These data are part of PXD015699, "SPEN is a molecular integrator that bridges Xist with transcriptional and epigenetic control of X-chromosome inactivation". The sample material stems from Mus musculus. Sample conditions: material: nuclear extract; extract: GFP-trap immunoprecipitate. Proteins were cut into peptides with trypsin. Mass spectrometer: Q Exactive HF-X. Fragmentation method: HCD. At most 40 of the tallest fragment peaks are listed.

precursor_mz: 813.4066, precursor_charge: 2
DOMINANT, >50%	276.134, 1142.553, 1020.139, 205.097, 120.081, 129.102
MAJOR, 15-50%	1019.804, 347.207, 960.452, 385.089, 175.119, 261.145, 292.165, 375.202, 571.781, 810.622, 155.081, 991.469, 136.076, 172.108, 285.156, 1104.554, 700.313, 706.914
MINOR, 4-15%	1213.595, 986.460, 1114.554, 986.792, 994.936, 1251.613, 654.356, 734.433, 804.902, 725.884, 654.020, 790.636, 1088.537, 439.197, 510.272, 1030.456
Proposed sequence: FGAVYKPKEDTELE (strong, 90%)
Modified residues: none; Molecular formula: C74H112N16O25; Precursor mass error: +0.1 ppm; Matched intensity: 38%; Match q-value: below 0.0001; Source protein: Histone-lysine N-methyltransferase SETD2 (Setd2, E9Q5F9); Protein's organism: Mus musculus; Measured neutral mass: 1624.799 Da; Residues whose order the peaks leave open: F1-G2, P7-E12, L13-E14
Explained peaks:
b3+ 276.13
b2+ 205.10
imm(F) 120.08
a4+ 347.21
y8+ 960.45
y2+ 261.15
b4+ 375.20
imm(Y) 136.08
internal PKEDTE 700.31
y10+ 1251.61
y9+ 1088.54